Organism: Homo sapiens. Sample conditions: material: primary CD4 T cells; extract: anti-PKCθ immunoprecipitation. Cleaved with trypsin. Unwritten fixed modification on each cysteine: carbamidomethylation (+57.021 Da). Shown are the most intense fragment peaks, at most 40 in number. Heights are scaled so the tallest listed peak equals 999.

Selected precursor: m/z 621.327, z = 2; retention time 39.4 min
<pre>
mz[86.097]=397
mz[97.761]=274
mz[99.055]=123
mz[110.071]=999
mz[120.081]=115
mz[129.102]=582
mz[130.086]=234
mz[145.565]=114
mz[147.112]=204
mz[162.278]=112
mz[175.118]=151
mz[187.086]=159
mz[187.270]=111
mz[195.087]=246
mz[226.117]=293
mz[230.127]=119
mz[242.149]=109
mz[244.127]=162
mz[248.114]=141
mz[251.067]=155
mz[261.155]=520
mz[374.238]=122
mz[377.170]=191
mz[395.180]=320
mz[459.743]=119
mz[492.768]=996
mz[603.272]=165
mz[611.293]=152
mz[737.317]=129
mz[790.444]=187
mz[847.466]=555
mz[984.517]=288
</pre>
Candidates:
* AWHGMATLLNK | 0.99
Modifications: none | Species: Homo sapiens | Precursor neutral mass: 1240.639 Da | Residues the ladder does not order: A1-W2, M5-L8
Annotation: 86.097: Imm-L/I, 110.071: Imm-H, 129.102: y1-H2O+, 130.086: y1-NH3+, 147.112: y1+, 195.087: internal-HG, 230.127: a2+, 244.127: y2-NH3+, 261.155: y2+, 374.238: y3+, 377.170: b3-H2O+, 395.180: b3+, 492.768: y9++, 737.317: b7-H2O+, 790.444: y7+, 847.466: y8+, 984.517: y9+